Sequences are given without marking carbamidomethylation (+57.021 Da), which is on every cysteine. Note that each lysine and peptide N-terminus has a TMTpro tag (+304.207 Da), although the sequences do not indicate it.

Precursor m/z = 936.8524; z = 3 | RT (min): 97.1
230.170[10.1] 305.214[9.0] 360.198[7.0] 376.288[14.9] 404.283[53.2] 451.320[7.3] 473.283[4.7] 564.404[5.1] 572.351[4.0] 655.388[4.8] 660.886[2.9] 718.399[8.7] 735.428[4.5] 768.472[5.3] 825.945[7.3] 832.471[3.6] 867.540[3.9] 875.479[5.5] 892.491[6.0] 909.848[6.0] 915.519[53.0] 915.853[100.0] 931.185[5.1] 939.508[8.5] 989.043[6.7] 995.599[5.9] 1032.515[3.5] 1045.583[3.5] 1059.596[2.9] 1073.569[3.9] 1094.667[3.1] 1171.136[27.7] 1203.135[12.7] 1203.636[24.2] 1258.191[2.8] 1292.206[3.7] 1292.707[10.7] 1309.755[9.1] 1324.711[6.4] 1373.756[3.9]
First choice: VPEEEKDTNVQVLM(ox)VLGAGR
Estimated probability: 99%
Could also be: n/a
Elemental formula: C109[13C]14H208N28[15N]4O39S
Bonds covered: 11 of 19
Source protein: Protein arginine N-methyltransferase 5 (PRMT5, O14744)
Protein positions: 349-368
Order taken from the database: P2-K6, T8-N9, G17-R20
Peak identities: [(305.214, "intact tag"), (360.198, "y_4"), (376.288, "a_1"), (404.283, "b_1"), (473.283, "y_5"), (572.351, "y_6"), (655.388, "y_7-CH4SO"), (660.886, "b_6++"), (718.399, "b_7++"), (768.472, "y_8-CH4SO"), (825.945, "b_9++"), (832.471, "y_8"), (867.540, "y_9-CH4SO"), (875.479, "b_10++"), (915.519, "prec-CH4SO+++"), (915.853, "prec-CH4SO+++ isotope"), (931.185, "prec-NH3+++"), (939.508, "b_11++"), (989.043, "b_12++"), (995.599, "y_10-CH4SO"), (1032.515, "internal-PEEEKD"), (1045.583, "b_13++"), (1059.596, "y_10"), (1094.667, "y_11-CH4SO"), (1171.136, "y_19-CH4SO++"), (1203.135, "y_19++"), (1203.636, "y_19++ isotope"), (1309.755, "y_13-CH4SO"), (1373.756, "y_13")]

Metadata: Taxon: Homo sapiens. Experimental condition: strain: GSC456; material: glioblastoma stem cells; health: glioblastoma; fraction: 04. Digested with trypsin. Spectra were recorded on Orbitrap Fusion Lumos using HCD fragmentation.